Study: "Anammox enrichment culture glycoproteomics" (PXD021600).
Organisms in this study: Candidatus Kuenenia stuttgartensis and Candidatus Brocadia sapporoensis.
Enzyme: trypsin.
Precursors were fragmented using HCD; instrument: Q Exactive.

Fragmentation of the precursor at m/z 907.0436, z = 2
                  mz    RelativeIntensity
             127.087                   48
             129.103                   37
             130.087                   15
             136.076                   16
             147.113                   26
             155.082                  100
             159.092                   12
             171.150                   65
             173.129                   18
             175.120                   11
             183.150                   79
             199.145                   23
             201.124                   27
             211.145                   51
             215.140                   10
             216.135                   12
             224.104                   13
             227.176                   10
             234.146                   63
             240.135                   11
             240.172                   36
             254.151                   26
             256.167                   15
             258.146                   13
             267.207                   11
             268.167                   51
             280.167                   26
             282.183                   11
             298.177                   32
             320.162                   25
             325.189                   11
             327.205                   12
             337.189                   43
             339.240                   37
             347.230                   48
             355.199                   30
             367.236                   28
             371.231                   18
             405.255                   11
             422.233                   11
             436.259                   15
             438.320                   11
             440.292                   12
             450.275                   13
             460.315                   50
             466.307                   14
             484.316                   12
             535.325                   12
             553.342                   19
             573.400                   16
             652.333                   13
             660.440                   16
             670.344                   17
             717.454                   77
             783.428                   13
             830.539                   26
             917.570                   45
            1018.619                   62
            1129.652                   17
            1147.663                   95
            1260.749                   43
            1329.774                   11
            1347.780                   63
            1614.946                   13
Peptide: VVGPLSIETSIGSLLLSK
Certainty: 0.99
Calculated monoisotopic mass: 1812.0608 Da | Precursor mass error: +6.5 ppm | Explained intensity: 79% | Backbone bonds with an ion: 14 of 17 | Observed mass: 1812.073 Da | Residues whose order the peaks leave open: P4-L5, G12-S13
Fragment matches:
m/z 147.113: y1 +K
m/z 234.146: y2 +S
m/z 347.230: y3 +L
m/z 460.315: y4 +L
m/z 573.400: y5 +L
m/z 717.454: y7 +GS
m/z 830.539: y8 +I
m/z 917.570: y9 +S
m/z 1018.619: y10 +T
m/z 1147.663: y11 +E
m/z 1260.749: y12 +I
m/z 1347.780: y13 +S
m/z 1614.946: y16 +GPL
m/z 199.145: b2 +VV
m/z 256.167: b3 +G
m/z 466.307: b5 +PL
m/z 553.342: b6 +S
m/z 129.103: y1-H2O
m/z 130.087: y1-NH3
m/z 216.135: y2-H2O
m/z 1129.652: y11-H2O
m/z 1329.774: y13-H2O
m/z 535.325: b6-H2O
m/z 171.150: a2
m/z 127.087: internal GP-CO
m/z 155.082: internal GP
m/z 173.129: internal LS-CO
m/z 183.150: internal PL-CO
m/z 201.124: internal LS
m/z 211.145: internal PL
m/z 227.176: internal LL
m/z 240.135: internal SIG-H2O
m/z 254.151: internal VGP
m/z 258.146: internal SIG
m/z 268.167: internal GPL
m/z 280.167: internal PLS-H2O
m/z 298.177: internal PLS
m/z 355.199: internal GPLS
m/z 367.236: internal VGPL
m/z 371.231: internal IGSL